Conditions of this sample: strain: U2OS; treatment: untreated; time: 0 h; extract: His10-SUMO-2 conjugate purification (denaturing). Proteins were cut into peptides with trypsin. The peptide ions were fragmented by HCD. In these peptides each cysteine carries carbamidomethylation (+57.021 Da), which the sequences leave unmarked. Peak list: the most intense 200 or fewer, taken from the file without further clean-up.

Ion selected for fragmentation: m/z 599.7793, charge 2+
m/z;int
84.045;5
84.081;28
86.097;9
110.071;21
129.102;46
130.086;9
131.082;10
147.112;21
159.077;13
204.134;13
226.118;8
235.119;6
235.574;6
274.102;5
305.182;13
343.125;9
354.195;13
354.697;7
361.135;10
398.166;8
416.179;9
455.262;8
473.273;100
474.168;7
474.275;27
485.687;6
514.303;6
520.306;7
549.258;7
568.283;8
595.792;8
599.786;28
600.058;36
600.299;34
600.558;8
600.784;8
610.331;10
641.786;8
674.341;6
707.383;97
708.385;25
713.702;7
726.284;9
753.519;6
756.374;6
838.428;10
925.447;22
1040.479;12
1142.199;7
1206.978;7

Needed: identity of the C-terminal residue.
Lysine (K).

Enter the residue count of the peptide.
A total of 12 residues.

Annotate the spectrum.
147.112 = y1 +K, 204.134 = y2 +G, 305.182 = y3 +T, 473.273 = y5 +PA, 610.331 = y6 +H, 707.383 = y7 +P, 354.195 = y7++, 838.428 = y8 +M, 925.447 = y9 +S, 1040.479 = y10 +N[Deamidated], 549.258 = y11++ +G, 159.077 = b2 +TG, 274.102 = b3 +N[Deamidated], 361.135 = b4 +S, 726.284 = b7 +MPH, 129.102 = y1-H2O, 130.086 = y1-NH3, 455.262 = y5-H2O, 343.125 = b4-H2O, 474.168 = b5-H2O, 131.082 = a2, 235.119 = int. PH, 84.081 = imm K-NH3, 110.071 = imm H, 354.697 = y7++ iso1, 474.275 = y5 iso1, 708.385 = y7 iso1

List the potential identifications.
TGN[Deamidated]SMPHPATGK, probability 99%